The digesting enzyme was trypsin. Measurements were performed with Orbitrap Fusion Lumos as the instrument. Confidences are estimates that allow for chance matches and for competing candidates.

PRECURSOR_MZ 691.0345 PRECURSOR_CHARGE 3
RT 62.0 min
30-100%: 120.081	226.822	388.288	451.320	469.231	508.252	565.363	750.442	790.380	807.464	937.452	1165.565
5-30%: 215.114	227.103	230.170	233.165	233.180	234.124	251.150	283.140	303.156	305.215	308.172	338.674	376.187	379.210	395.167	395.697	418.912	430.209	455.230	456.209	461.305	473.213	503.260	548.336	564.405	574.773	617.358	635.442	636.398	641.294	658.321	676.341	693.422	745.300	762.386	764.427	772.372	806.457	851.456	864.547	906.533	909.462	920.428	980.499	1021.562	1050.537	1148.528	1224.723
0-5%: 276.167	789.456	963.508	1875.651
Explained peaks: F immonium = 120.081; internal EP = 227.103; b2 = 251.150; internal PAN = 283.140; b6++ = 303.156; cleaved tag = 305.215; b3 = 308.172; b7++ = 338.674; internal FLD = 376.187; b4 = 379.210; internal HGAE = 395.167; b8++ = 395.697; internal PANF = 430.209; y1 = 451.320; b9++ = 469.231; b5 = 508.252; y2-NH3 = 548.336; y2 = 565.363; b11-NH3++ = 574.773; y3 = 636.398; internal PANFLD = 658.321; b7 = 676.341; y4 = 693.422; y5 = 750.442; a8 = 762.386; b8-H2O = 772.372; b8 = 790.380; y6 = 807.464; y7 = 906.533; a9 = 909.462; b9-NH3 = 920.428; b9 = 937.452; y8 = 1021.562; b10 = 1050.537; b11-NH3 = 1148.528; b11 = 1165.565
Suggested sequence: LHGAEPANFLDVGGGANK[TMTpro] [0.99]
Mods: a TMTpro tag on K18
Monoisotopic mass: 2070.0819 Da
Precursor error: -0.1 ppm
Cleavages seen: 16 of 17
From protein: Succinate--CoA ligase [ADP-forming] subunit beta (sucC, Q6MGW1)
Species: Bdellovibrio bacteriovorus